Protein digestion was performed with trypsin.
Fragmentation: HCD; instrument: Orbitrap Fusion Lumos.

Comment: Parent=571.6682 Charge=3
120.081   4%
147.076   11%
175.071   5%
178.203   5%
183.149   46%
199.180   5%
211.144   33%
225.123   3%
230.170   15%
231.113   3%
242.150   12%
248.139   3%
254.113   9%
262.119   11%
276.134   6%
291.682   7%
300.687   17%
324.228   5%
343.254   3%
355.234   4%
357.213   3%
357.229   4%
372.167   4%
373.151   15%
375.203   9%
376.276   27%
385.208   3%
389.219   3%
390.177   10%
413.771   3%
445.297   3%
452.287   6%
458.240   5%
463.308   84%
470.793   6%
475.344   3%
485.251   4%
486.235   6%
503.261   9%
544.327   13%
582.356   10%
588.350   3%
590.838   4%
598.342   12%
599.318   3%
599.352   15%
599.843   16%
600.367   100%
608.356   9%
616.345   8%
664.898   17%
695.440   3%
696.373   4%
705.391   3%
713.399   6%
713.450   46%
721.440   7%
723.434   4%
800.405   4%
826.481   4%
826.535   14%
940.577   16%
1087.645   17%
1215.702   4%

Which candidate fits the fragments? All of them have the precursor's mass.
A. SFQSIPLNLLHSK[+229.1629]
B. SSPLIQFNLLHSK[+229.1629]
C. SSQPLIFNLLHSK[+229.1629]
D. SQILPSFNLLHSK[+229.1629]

Candidate B.

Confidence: 99%
Ions assigned:
376.276  y1
463.308  y2
600.367  y3
300.687  y3++
713.450  y4
357.229  y4++
826.535  y5
413.771  y5++
940.577  y6
470.793  y6++
1087.645  y7
544.327  y7++
1215.702  y8
608.356  y8++
664.898  y9++
721.440  y10++
175.071  b2
385.208  b4
445.297  y2-H2O
582.356  y3-H2O
291.682  y3-H2O++
695.440  y4-H2O
599.352  y8-H2O++
599.843  y8-NH3++
254.113  b3-H2O
147.076  a2
357.213  a4
183.149  internal PL-CO
211.144  internal PL
242.150  internal IQ
248.139  internal QF-CO
262.119  internal FN
276.134  internal QF
324.228  internal PLI
355.234  internal LIQ
375.203  internal FNL
389.219  internal IQF
390.177  internal QFN
452.287  internal PLIQ
503.261  internal IQFN
713.399  internal PLIQFN
120.081  F immonium
230.170  intact tag